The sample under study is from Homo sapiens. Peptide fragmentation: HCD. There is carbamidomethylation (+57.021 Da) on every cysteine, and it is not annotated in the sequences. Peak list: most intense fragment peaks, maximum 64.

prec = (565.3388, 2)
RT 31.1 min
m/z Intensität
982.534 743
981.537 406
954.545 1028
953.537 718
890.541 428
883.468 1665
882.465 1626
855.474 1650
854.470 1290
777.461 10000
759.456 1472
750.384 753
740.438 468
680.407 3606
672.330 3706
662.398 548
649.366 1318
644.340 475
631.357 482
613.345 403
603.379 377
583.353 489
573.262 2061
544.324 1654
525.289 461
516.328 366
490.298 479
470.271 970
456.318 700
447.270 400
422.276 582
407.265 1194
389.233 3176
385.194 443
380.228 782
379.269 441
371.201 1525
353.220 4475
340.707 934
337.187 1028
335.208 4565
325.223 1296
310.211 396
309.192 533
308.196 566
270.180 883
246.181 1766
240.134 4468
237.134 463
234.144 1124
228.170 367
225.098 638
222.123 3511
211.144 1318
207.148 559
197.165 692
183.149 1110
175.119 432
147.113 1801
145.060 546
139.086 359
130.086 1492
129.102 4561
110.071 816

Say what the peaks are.
147.113 (y1) | 234.144 (y2) | 371.201 (y3) | 470.271 (y4) | 583.353 (y5) | 680.407 (y6) | 340.707 (y6^2) | 777.461 (y7) | 389.233 (y7^2) | 890.541 (y8) | 240.134 (b2) | 353.220 (b3) | 129.102 (y1-H2O) | 130.086 (y1-NH3) | 662.398 (y6-H2O) | 759.456 (y7-H2O) | 380.228 (y7-H2O^2) | 222.123 (b2-H2O) | 335.208 (b3-H2O) | 325.223 (a3) | 183.149 (int(IP-CO)) | 211.144 (int(IP)) | 225.098 (int(HS)) | 237.134 (int(VH)) | 308.196 (int(IPP)) | 310.211 (int(PLV)) | 407.265 (int(PPLV)) | 447.270 (int(PLVH)) | 544.324 (int(PPLVH)) | 631.357 (int(PPLVHS)) | 110.071 (imm(H))

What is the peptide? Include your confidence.
[Gln->pyro-Glu]-QKIPPLVHSK (confidence 0.99)

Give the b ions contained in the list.
b2 and b3.

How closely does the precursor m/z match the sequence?
The calculated m/z is 565.3400, so the error is -2.2 ppm.

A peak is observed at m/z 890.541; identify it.
The ion at m/z 890.541 is y8, corresponding to the last 8 residues (IPPLVHSK), charge 1+.